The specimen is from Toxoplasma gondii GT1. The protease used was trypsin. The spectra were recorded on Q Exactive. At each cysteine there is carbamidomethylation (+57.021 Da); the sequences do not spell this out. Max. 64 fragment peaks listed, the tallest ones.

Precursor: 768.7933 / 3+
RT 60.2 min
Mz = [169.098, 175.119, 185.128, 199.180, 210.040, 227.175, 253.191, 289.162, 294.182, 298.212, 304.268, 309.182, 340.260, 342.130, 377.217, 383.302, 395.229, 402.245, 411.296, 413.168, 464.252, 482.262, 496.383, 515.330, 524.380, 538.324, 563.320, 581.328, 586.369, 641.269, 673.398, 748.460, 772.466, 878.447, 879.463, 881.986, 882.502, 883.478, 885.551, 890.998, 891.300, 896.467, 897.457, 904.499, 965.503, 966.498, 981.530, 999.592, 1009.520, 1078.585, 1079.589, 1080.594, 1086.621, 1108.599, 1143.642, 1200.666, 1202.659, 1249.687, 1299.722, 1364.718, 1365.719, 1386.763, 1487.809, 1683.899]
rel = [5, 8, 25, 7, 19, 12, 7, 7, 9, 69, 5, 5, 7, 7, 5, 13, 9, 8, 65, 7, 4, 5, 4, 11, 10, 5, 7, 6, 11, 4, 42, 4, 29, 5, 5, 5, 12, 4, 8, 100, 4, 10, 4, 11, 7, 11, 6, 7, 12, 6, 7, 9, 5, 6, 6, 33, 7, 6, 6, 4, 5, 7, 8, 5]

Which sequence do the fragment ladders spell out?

The precursor's neutral mass is 2303.358 Da, given m/z 768.7933 and charge 3+.

y ladder from the C-terminus, baseline water + proton = 19.018:
y1 175.119: +156.101 = R
y2 289.162: +114.043 = N
y3 402.245: +113.083 = L/I
y4 515.330: +113.085 = L/I
y5 586.369: +71.039 = A
y6 673.398: +87.029 = S
y7 772.466: +99.068 = V
y8 885.551: +113.085 = L/I
y9 999.592: +114.041 = N
y10 1086.621: +87.029 = S
y11 1143.642: +57.021 = G
y12 1200.666: +57.024 = G
y? 1386.763: +186.097 = a mass that would fit W, or S + V
y? 1487.809: +101.046 = T
Remainder from the last y ion to MH+: 816.56 = an unresolved gap

b series, read from the N-terminus, starting from a proton (1.007):
b2 185.128: +184.121 = a mass that would fit A + L/I
b3 298.212: +113.084 = L/I
b4 411.296: +113.084 = L/I
b5 524.380: +113.084 = L/I

Between the cleavages of b 524.380 and y 1487.809, by the precursor mass: 293.18 = an unresolved gap

That gives (184.121 Da)LLL(293.18 Da)T(186.097 Da)GGSNLVSALLNR; these steps do not settle the rest. L = Leu or Ile.

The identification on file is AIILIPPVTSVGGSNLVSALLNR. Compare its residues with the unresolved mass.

184.121: AI, 184.121 by calculation
293.18: PPV, 293.174 by calculation
186.097: SV, 186.100 by calculation
The whole peptide comes to 2303.358 Da, against 2303.358 measured.

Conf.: very high
Peak assignments:
y1: 175.119
y2: 289.162
y3: 402.245
y4: 515.330
y5: 586.369
y6: 673.398
y7: 772.466
y8: 885.551
y9: 999.592
y10: 1086.621
y11: 1143.642
y12: 1200.666
y14: 1386.763
y15: 1487.809
y18++: 890.998
b2: 185.128
b3: 298.212
b4: 411.296
b5: 524.380
y11-H2O++: 563.320
y18-H2O++: 881.986
a4: 383.302
a5: 496.383
II-CO internal: 199.180
II internal: 227.175
PPV internal: 294.182
IIL internal: 340.260
PPVT internal: 395.229
PPVTS internal: 482.262
PPVTSV internal: 581.328